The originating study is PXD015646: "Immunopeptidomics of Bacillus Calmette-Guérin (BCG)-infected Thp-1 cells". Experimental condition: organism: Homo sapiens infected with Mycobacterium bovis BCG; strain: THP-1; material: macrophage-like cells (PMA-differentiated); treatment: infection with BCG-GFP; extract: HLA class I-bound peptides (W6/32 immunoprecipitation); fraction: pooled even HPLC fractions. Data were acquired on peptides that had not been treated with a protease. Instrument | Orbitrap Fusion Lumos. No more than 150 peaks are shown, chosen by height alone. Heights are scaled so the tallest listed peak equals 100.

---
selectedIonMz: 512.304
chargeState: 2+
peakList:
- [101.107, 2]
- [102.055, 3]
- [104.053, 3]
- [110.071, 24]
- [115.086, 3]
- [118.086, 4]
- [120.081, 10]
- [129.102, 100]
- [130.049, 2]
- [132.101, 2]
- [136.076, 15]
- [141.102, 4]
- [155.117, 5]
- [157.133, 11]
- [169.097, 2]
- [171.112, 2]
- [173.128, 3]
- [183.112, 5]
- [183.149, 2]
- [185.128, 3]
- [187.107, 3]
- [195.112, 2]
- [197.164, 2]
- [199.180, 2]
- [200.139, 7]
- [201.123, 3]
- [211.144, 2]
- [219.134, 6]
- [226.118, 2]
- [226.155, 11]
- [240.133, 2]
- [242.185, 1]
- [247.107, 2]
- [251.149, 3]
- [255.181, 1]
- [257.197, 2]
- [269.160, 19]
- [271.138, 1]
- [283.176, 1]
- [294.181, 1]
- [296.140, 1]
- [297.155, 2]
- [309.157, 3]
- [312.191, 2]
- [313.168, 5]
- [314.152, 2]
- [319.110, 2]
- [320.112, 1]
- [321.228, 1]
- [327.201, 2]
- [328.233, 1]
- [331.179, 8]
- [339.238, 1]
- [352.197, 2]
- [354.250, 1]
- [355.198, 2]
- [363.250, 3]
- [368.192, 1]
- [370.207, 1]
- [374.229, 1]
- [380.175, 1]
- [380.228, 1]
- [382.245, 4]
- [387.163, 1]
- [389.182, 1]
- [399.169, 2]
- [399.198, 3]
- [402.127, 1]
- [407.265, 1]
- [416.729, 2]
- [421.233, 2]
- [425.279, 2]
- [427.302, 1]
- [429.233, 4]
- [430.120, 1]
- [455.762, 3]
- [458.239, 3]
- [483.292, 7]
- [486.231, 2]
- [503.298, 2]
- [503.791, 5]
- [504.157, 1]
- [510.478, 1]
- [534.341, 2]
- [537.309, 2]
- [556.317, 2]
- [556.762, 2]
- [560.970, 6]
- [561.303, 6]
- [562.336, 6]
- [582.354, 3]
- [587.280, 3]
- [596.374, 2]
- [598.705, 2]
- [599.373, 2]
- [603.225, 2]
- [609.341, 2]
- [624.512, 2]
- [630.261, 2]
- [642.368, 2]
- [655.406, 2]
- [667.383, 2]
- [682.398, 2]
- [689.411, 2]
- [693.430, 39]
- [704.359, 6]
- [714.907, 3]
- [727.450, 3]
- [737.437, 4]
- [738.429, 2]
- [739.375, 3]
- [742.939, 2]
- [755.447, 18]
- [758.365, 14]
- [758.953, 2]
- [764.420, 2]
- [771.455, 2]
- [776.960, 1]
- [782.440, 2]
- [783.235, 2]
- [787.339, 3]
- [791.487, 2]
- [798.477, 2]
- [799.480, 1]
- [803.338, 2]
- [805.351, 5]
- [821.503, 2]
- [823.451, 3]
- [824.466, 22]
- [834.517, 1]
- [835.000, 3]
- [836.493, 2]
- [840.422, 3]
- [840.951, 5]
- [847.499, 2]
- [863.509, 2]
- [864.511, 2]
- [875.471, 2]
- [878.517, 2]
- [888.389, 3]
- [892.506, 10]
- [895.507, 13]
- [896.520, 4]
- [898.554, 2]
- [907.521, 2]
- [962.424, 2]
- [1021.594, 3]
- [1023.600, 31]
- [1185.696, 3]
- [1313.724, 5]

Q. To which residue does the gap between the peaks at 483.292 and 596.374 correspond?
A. A difference of 113.082 is observed; it matches leucine or isoleucine (L/I), residue mass 113.084.

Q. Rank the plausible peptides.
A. KAMPITLHL, firm, 99%

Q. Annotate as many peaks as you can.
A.
| m/z | ion |
|---|---|
| 132.101 | y1 |
| 269.160 | y2 |
| 382.245 | y3 |
| 483.292 | y4 |
| 596.374 | y5 |
| 693.430 | y6 |
| 824.466 | y7 |
| 895.507 | y8 |
| 200.139 | b2 |
| 331.179 | b3 |
| 642.368 | b6 |
| 755.447 | b7 |
| 892.506 | b8 |
| 251.149 | y2-H2O |
| 183.112 | b2-NH3 |
| 313.168 | b3-H2O |
| 314.152 | b3-NH3 |
| 737.437 | b7-H2O |
| 738.429 | b7-NH3 |
| 875.471 | b8-NH3 |
| 101.107 | a1 |
| 727.450 | a7 |
| 864.511 | a8 |
| 503.298 | prec-H2O(2+) |
| 503.791 | prec-NH3(2+) |
| 1023.600 | prec |
| 294.181 | internal PIT-H2O |
| 312.191 | internal PIT |
| 352.197 | internal TLH |
| 562.336 | internal PITLH |
| 104.053 | immonium M |
| 110.071 | immonium H |

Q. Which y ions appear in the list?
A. y1, y2, y3, y4, y5, y6, y7 and y8.

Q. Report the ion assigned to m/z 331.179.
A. What appears at m/z 331.179 is b3, namely the first 3 residues (KAM), charge 1+.

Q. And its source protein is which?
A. Transcription elongation factor A protein 2 (TCEA2, Q15560, Homo sapiens), residues 35 to 43.

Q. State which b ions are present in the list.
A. b2, b3, b6, b7 and b8.